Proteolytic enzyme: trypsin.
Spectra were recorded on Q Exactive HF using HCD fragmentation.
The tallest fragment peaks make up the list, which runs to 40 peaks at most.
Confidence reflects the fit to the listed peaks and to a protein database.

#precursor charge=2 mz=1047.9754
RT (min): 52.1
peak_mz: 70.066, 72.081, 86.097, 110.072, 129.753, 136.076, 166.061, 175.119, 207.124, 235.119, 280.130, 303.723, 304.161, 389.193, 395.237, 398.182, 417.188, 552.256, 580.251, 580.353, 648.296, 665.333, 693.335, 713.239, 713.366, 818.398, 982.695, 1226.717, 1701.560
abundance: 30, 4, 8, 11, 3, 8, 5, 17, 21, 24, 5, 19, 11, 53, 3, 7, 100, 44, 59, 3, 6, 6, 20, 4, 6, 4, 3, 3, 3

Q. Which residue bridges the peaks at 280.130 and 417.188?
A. Gap: 137.058 | Match: histidine (H) | Residue mass: 137.059

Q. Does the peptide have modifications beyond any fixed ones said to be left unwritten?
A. Yes, specifically cyclisation to pyroglutamate on the N-terminus.

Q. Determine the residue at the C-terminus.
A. It is arginine (R).

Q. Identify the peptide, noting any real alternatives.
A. [-17.0265]-QAPHYIYEYEGLTNEER
Estimated confidence: 0.99
Other contenders: n/a

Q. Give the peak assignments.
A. 417.188 = b4, 580.251 = b5, 389.193 = a4, 552.256 = a5, 70.066 = imm(P), 235.119 = internal PH, 207.124 = internal PH-CO, 693.335 = b6, 175.119 = y1, 304.161 = y2, 110.072 = imm(H), 136.076 = imm(Y), 86.097 = imm(L/I), 398.182 = internal PHY, 648.296 = y5, 280.130 = b3, 818.398 = y7

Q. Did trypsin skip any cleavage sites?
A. Zero missed sites.